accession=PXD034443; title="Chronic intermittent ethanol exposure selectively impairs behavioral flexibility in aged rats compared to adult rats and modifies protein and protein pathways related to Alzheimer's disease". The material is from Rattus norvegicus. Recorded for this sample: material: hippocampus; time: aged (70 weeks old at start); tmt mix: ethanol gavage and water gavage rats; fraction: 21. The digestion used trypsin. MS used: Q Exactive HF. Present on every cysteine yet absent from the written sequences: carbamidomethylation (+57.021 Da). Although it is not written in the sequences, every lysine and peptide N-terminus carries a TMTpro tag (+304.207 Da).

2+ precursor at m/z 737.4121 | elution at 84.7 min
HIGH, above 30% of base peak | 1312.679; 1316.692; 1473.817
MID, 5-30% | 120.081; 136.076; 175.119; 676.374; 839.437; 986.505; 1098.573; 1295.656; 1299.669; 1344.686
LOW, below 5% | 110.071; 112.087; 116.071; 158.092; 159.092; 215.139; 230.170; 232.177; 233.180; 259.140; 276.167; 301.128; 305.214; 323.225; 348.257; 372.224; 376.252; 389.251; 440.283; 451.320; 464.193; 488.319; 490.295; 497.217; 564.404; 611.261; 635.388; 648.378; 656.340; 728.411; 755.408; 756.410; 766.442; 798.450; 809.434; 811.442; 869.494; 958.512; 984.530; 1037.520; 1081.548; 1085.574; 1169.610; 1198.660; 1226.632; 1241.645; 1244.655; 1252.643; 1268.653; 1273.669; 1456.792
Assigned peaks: 175.119 y1 +R, 276.167 y2 +T, 389.251 y3 +L, 488.319 y4 +V, 635.388 y5 +F, 798.450 y6 +Y, 984.530 y7 +W, 1098.573 y8 +N, 376.252 b1 +A, 490.295 b2 +N, 676.374 b3 +W, 839.437 b4 +Y, 986.505 b5 +F, 1085.574 b6 +V, 1198.660 b7 +L, 158.092 y1-NH3, 259.140 y2-NH3, 372.224 y3-NH3, 1081.548 y8-NH3, 348.257 a1, 648.378 a3, 811.442 a4, 958.512 a5, 728.411 p-H2O 2+, 1473.817 p, 464.193 internal NWY, 497.217 internal WYF, 611.261 internal NWYF, 112.087 R-NH3 immonium, 120.081 F immonium, 136.076 Y immonium, 159.092 W immonium, 305.214 intact tag
Suggested sequence: ANWYFVLTR
Posterior probability: 99%
Chemical formula: C65[13C]7H105N15[15N]2O16; Theoretical neutral mass: 1472.8101 Da; Share of listed intensity explained: 42%; Protein's organism: Rattus norvegicus; Order not shown by the fragments: none